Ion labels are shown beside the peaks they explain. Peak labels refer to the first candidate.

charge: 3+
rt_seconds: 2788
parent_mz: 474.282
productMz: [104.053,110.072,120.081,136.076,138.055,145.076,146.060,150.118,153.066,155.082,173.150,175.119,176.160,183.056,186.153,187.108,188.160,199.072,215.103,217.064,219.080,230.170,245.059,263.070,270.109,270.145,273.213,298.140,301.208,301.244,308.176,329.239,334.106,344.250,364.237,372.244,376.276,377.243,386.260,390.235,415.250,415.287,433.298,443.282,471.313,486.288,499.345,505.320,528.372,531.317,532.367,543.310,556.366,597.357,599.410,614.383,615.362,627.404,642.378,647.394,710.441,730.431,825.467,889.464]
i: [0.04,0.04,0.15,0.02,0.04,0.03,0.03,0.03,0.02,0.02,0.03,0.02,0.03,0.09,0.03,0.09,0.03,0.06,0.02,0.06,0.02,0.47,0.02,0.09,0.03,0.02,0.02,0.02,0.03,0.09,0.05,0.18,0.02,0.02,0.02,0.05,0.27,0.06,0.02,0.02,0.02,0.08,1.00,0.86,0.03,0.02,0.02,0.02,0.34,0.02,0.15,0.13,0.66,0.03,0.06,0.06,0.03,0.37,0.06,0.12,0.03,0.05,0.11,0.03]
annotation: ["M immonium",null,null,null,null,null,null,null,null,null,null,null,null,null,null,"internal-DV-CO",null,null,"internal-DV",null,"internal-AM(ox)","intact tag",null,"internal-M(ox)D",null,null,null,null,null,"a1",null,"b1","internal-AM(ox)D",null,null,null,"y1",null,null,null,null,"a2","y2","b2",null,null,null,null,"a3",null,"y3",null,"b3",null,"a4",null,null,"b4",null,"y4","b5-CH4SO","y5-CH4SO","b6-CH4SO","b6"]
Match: (tmt)-VNLAM(ox)DVGK(tmt)
Estimated probability: 99%
Modifications: a TMT 6/10/11-plex tag on the N-terminus, oxidation on M5 and a TMT 6/10/11-plex tag on K9; Molecular formula: C56[13C]8H111N13[15N]2O18S; Calculated mass: 1419.8161 Da; Bond coverage: 8 of 8; Protein match: Pyruvate kinase PKM (Pkm, P52480); Residues the ladder does not order: none

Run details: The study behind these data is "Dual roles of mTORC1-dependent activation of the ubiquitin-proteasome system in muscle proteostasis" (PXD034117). The sample was sourced from Mus musculus. The sample: material: skeletal muscle. Protease for the digest: trypsin. Which instrument? Q Exactive HF.